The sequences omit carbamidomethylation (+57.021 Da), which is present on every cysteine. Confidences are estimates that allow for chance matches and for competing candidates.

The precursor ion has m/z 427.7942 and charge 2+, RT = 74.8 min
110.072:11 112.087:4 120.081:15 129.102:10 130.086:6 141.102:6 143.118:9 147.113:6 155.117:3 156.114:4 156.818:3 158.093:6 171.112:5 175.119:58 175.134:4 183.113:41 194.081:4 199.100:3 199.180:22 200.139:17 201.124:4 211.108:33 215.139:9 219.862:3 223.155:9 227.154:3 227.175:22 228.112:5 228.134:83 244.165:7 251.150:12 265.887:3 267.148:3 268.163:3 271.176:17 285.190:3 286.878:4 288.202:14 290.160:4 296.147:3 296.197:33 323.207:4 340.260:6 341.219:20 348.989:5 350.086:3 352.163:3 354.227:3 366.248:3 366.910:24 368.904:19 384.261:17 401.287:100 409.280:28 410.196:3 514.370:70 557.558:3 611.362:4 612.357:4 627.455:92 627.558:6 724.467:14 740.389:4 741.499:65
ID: LNLLLLR
Estimated probability: 70%
Next best: LNLILIR, 30%
Peak labels under the best match: {"y3+": 401.287, "y5+": 627.455, "b2+": 228.134, "y4+": 514.370, "y6+": 741.499, "y1+": 175.119, "b2-NH3+": 211.108, "internal LL": 227.175, "internal LL-CO": 199.180, "b3+": 341.219, "a2+": 200.139, "y2-NH3+": 271.176, "y3-NH3+": 384.261, "y2+": 288.202, "y6-NH3+": 724.467, "y1-NH3+": 158.093, "internal LLL": 340.260, "b3-H2O+": 323.207, "imm R-NH3": 112.087}

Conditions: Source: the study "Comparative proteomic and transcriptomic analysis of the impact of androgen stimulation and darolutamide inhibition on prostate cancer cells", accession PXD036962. The sample under study is from Homo sapiens. Experimental condition: strain: VCaP; material: prostate cancer cell line. Protease for the digest: trypsin. The mass spectrometer used was Q Exactive Plus, with HCD as the fragmentation method.